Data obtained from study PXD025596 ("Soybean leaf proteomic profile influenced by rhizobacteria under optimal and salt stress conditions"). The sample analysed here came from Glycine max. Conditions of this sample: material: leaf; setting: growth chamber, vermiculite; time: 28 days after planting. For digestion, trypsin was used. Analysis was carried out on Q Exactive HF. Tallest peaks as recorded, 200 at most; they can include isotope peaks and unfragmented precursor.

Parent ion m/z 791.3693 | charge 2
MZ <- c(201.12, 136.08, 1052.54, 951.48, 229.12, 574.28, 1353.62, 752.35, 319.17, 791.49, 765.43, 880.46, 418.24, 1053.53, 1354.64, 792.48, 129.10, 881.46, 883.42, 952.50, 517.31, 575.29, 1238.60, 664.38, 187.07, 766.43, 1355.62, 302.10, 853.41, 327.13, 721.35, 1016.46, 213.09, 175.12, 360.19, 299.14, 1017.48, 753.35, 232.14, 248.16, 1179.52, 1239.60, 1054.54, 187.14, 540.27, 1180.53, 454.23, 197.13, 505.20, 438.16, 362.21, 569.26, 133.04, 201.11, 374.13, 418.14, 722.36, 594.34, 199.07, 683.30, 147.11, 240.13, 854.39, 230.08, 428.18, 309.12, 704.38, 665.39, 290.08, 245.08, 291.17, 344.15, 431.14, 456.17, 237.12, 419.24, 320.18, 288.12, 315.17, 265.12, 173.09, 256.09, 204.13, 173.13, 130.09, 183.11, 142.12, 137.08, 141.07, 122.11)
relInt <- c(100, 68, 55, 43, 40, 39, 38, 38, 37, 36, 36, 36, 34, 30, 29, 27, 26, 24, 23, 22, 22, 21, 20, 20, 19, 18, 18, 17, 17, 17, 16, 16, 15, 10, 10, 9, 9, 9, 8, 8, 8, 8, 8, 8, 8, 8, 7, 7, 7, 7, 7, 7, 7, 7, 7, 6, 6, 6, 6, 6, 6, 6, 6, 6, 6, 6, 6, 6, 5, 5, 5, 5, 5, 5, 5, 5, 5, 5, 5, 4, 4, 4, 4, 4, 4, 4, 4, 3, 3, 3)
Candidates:
* VEDGETADTFVVSGR - 99%
PTMs: none; Molecular formula: C66H104N18O27; Precursor error: -4.9 ppm; Explained intensity: 45%; Neutral mass: 1580.724 Da; Order taken from the database: V1-E2, G4-E5
Fragment assignments: 175.12 y1, 232.14 y2, 319.17 y3, 418.24 y4, 517.31 y5, 664.38 y6, 765.43 y7, 880.46 y8, 951.48 y9, 1052.54 y10, 1238.60 y12, 1353.62 y13, 229.12 b2, 344.15 b3, 201.12 a2, 173.09 internal-TA, 187.07 internal-GE, 245.08 internal-ED, 288.12 internal-GET, 302.10 internal-EDG, 431.14 internal-EDGE, 320.18 y3+i, 419.24 y4+i, 766.43 y7+i, 881.46 y8+i, 1239.60 y12+i
Probable co-eluting peptide: DISGNDVSLNDYSGK (2+), giving 147.11 y1, 204.13 y2, 291.17 y3, 454.23 y4, 569.26 y5, 683.30 y6, 883.42 y8